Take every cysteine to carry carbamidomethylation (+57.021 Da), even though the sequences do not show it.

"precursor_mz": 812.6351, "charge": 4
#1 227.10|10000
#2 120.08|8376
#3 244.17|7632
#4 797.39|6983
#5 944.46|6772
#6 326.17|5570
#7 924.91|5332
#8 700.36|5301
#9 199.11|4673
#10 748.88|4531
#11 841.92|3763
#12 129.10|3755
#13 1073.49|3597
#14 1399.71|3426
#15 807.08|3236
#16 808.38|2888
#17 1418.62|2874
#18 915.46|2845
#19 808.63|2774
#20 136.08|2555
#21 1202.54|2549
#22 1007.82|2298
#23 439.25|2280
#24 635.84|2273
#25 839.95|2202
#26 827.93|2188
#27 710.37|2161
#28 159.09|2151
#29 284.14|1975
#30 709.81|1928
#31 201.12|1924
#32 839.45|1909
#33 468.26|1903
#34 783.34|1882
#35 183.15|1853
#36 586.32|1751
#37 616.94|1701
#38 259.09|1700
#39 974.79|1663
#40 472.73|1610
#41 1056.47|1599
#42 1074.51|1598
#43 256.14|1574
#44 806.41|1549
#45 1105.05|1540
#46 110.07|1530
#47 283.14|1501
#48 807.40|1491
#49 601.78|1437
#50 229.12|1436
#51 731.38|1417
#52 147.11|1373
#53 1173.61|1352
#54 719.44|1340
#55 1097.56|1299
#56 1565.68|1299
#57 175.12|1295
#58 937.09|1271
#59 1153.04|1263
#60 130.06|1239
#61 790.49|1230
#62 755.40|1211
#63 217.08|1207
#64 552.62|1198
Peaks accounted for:
ion	m/z
imm H	110.07
imm F	120.08
y1-H2O	129.10
y1	147.11
imm W	159.09
a2	199.11
EV-CO internal	201.12
SE internal	217.08
b2	227.10
EV internal	229.12
y2	244.17
PW-CO internal	256.14
EE internal	259.09
PW internal	284.14
b3	326.17
b4	439.25
y4	468.26
y8++	472.73
b5	586.32
y10++	601.78
y15+++	616.94
b11++	635.84
b12++	700.36
y12++	709.81
b13++	748.88
y13++	783.34
y7	797.39
parent-NH3++++	808.38
parent-NH3++++ isotope	808.63
b14++	841.92
b15++	915.46
y15++	924.91
y23+++	937.09
y8	944.46
y24+++	974.79
y25+++	1007.82
y9-NH3	1056.47
y9	1073.49
y10	1202.54
b12	1399.71
y12	1418.62
y13	1565.68
Rank 1: PEVIFKLEQGEEPWFSEEEFSNQSHPK [99%]
Elemental formula: C148H211N35O48; Calculated mass: 3246.5146 Da; Share of listed intensity explained: 78%; Bonds covered: 16 of 26; Order taken from the database: P1-E2, K6-E11, S16-E17, S21-Q23, S24-H25

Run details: Experimental condition: run type: standard. How were the ions fragmented? By HCD. These are synthetic peptides, not a digest.